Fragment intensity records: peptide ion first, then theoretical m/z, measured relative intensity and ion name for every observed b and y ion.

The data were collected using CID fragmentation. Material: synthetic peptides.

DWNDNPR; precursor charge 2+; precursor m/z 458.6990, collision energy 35
175.119 1 y1
272.172 22 y2
302.114 46 b2
386.215 12 y3
401.186 5 y6^2
416.156 5 b3
501.242 21 y4
531.183 7 b4
615.284 100 y5
645.226 8 b5

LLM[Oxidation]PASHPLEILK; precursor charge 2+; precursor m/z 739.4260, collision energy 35
227.175 2 b2
260.197 2 y2
356.734 1 y6^2
373.281 4 y3
374.211 11 b3
468.779 1 y8^2
502.324 2 y4
504.298 3 y9^2
542.301 4 b5
552.824 19 y10^2
609.831 4 b11^2
615.408 2 y5
626.342 73 y11^2
629.333 3 b6
666.373 5 b12^2
682.884 7 y12^2
712.460 17 y6
766.392 6 b7
849.519 10 y7
936.551 10 y8
976.528 3 b9
1007.588 3 y9
1104.641 100 y10
1105.571 60 b10
1218.655 6 b11
1251.677 3 y11
1331.739 6 b12

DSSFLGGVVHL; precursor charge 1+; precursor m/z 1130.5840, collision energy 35
368.229 7 y3
467.298 4 y4
524.319 5 y5
550.251 3 b5
581.341 15 y6
664.294 5 b7
694.425 12 y7
763.362 23 b8
841.493 7 y8
862.430 23 b9
928.525 9 y9
999.489 100 b10
1015.557 70 y10

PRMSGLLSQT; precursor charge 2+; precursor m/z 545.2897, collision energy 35
248.124 5 y2
254.161 2 b2
335.156 10 y3
378.215 10 b7^2
421.731 7 b8^2
448.240 7 y4
472.234 30 b4
485.761 100 b9^2
496.763 5 y9^2
529.255 7 b5
642.339 20 b6
705.378 3 y7
755.423 43 b7
842.455 18 b8
970.514 7 b9

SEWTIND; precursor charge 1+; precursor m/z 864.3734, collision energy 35
361.172 8 y3
403.161 16 b3
462.219 10 y4
504.209 20 b4
617.293 100 b5
648.299 35 y5
731.336 27 b6

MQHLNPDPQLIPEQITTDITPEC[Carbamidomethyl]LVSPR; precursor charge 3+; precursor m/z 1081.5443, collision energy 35
359.204 11 y3
458.272 2 y4
479.245 4 y8^2
510.249 3 b4
529.769 3 y9^2
531.245 1 b9^2
571.356 3 y5
586.311 3 y10^2
587.787 7 b10^2
624.292 8 b5
644.329 7 b11^2
692.856 1 b12^2
721.345 1 b6
731.387 4 y6
744.872 1 y13^2
757.377 1 b13^2
801.414 2 y14^2
821.406 9 b14^2
836.372 16 b7
860.429 4 y7
877.948 14 b15^2
928.472 9 b16^2
929.964 5 y16^2
957.482 100 y8
978.491 91 y17^2
1035.033 19 y18^2
1036.510 19 b18^2
1058.530 66 y9
1061.483 8 b9
1091.575 2 y19^2
1093.052 3 b19^2
1143.575 47 b20^2
1155.604 3 y20^2
1171.614 16 y10
1174.567 12 b10
1192.102 2 b21^2
1204.130 3 y21^2
1256.623 3 b22^2
1261.644 62 y22^2
1286.641 16 y11
1287.651 95 b11
1310.170 2 y23^2
1336.638 4 b23^2
1384.704 3 b12
1387.689 13 y12
1393.180 1 b24^2
1423.734 2 y25^2
1442.715 29 b25^2
1486.231 7 b26^2
1488.736 18 y13
1492.263 2 y26^2
1513.747 3 b13
1601.820 3 y14
1754.889 2 b15
1955.974 8 y17
1956.985 11 b17

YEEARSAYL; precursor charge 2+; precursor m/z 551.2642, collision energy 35
293.113 43 b2
295.165 39 y2
366.202 1 y3
404.185 7 b7^2
405.211 1 y7^2
422.156 10 b3
453.234 5 y4
469.733 1 y8^2
485.717 100 b8^2
493.193 5 b4
609.336 10 y5
649.294 16 b5
680.373 21 y6
736.326 5 b6
807.363 70 b7
809.415 88 y7
938.458 5 y8
970.427 39 b8

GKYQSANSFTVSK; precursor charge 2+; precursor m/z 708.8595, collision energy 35
234.145 9 y2
318.161 1 b6^2
333.213 9 y3
349.187 12 b3
418.698 3 b8^2
434.261 16 y4
477.246 11 b4
492.233 3 b9^2
534.770 7 y10^2
542.757 5 b10^2
564.278 15 b5
581.329 16 y5
616.301 15 y11^2
635.315 27 b6
668.361 34 y6
680.349 24 y12^2
749.358 5 b7
782.404 39 y7
836.390 20 b8
853.441 38 y8
940.473 100 y9
983.458 9 b9
1068.532 54 y10
1084.506 11 b10
1183.574 32 b11
1231.595 68 y11
1270.606 12 b12

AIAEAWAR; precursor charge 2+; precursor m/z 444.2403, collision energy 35
175.119 3 y1
185.128 28 b2
246.156 6 y2
256.166 8 b3
352.180 12 y6^2
385.208 9 b4
408.722 4 y7^2
432.235 18 y3
456.245 7 b5
503.272 19 y4
632.315 18 y5
642.325 4 b6
703.352 100 y6
713.362 3 b7

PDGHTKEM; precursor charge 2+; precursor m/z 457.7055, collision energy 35
150.058 15 y1
213.087 33 b2
254.611 6 b5^2
270.108 6 b3
279.101 12 y2
318.659 18 b6^2
351.666 36 y6^2
383.180 100 b7^2
407.196 42 y3
409.179 42 y7^2
508.244 45 y4
636.310 58 b6
645.302 9 y5
702.324 45 y6
765.353 15 b7
817.351 15 y7

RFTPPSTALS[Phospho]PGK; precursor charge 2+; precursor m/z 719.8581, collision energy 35
204.134 2 y2
301.187 100 y3
304.177 16 b2
343.685 6 b6^2
377.181 12 y7^2
394.208 1 b7^2
405.224 72 b3
420.697 3 y8^2
429.727 3 b8^2
468.185 22 y4
469.223 4 y9^2
486.269 2 b9^2
502.277 4 b4
517.750 4 y10^2
568.273 2 y11^2
569.768 84 b10^2
581.269 10 y5
599.330 8 b5
618.295 4 b11^2
641.808 3 y12^2
646.805 7 b12^2
686.362 22 b6
753.354 11 y7
787.410 28 b7
840.386 14 y8
858.447 66 b8
937.439 16 y9
971.531 84 b9
1034.492 51 y10
1135.539 6 y11
1138.529 4 b10
1282.608 6 y12
1292.604 15 b12